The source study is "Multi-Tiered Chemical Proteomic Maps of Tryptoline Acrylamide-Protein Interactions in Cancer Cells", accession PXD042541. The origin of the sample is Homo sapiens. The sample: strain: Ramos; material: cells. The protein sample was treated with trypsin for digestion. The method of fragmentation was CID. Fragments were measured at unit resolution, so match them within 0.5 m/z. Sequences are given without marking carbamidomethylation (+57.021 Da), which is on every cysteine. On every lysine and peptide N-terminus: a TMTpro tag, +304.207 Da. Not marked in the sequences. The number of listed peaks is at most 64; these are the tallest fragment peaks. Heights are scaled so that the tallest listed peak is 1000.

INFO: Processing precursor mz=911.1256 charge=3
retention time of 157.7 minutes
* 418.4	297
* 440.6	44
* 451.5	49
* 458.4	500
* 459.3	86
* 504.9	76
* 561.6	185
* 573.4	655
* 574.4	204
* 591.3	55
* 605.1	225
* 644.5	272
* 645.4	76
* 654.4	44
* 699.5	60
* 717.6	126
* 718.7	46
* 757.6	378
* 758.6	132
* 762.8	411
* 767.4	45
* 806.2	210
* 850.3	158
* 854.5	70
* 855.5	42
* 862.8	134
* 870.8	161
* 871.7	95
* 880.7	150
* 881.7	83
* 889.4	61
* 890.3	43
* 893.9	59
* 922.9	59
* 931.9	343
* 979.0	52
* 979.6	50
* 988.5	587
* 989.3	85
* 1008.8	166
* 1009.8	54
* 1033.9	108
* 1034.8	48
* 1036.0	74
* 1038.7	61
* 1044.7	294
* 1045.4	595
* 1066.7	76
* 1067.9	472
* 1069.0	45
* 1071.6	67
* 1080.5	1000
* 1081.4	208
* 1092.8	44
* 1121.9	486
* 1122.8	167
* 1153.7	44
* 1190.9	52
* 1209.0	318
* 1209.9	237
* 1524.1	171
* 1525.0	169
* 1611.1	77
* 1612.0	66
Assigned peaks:
y3+	458.4
y4+	573.4
y5+	644.5
y6+	757.6
y7+	870.8
y8+	1033.9
y12+	1524.1
y12++	762.8
y13+	1611.1
y13++	806.2
y14++	862.8
b1+	418.4
b4+	717.6
b5+	880.7
b6+	1008.8
b7+	1121.9
b7++	561.6
b8+	1209.0
b8++	605.1
b12++	850.3
b13++	931.9
b14++	988.5
b15++	1044.7
b16++	1080.5
y3-H2O+	440.6
b4-H2O+	699.5
b8-H2O+	1190.9
b13-H2O++	922.9
y3+ iso1	459.3
y4+ iso1	574.4
y5+ iso1	645.4
b4+ iso1	718.7
y6+ iso1	758.6
y7+ iso1	871.7
b5+ iso1	881.7
b6+ iso1	1009.8
y8+ iso1	1034.8
b7+ iso1	1122.8
b8+ iso1	1209.9
y12+ iso1	1525.0
y13+ iso1	1612.0
Match: IPDSYQLSPDDYYILADPWR (high, 99%)
PTMs: only the fixed ones
Formula: C121[13C]7H184N26[15N]2O38
Monoisotopic mass: 2730.3502 Da
Precursor mass error: +1.7 ppm
Matched intensity: 79%
Taxon: Homo sapiens
Precursor neutral mass: 2730.355 Da
Stretches of unproven order: P2-S4, P9-Y12, P18-R20